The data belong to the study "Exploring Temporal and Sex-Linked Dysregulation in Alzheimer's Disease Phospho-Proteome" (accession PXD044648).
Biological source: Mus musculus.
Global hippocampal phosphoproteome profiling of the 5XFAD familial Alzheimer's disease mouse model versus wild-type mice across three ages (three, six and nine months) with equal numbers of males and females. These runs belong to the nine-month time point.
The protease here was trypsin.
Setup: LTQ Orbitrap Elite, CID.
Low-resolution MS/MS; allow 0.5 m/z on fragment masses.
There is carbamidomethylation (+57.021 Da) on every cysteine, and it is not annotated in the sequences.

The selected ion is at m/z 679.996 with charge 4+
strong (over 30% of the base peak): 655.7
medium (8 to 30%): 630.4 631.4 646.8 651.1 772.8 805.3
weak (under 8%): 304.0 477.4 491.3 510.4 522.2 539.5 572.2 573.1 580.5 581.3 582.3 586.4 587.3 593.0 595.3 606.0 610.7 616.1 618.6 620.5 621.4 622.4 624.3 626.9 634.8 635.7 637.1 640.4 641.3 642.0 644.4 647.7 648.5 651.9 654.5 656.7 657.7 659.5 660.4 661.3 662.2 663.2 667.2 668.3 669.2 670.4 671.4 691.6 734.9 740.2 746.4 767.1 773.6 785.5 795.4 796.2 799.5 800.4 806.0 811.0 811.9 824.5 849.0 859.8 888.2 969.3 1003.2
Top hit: (-17.03)-QLDHES(+79.97)DDADREDEERS(+79.97)QDER (prob. 0.95)
Modified residues: cyclisation to pyroglutamate on the N-terminus, phosphorylation on S6 and phosphorylation on S17 | Monoisotopic mass: 2715.9559 Da | Intensity explained: 42% | Bonds covered: 3 of 20 | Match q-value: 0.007 | Protein: DmX-like protein 2 (Dmxl2, Q8BPN8) | Taxon: Mus musculus | Precursor neutral mass: 2715.955 Da | Order taken from the database: Q1-D13, E15-D19, E20-R21
Marked peaks: y2 at 304.0 | b13++ at 795.4 | b14++ at 859.8 | b19+++ at 805.3 | b11-H3PO4++ at 624.3 | b19-H3PO4+++ at 772.8 | precursor-H3PO4++++ at 655.7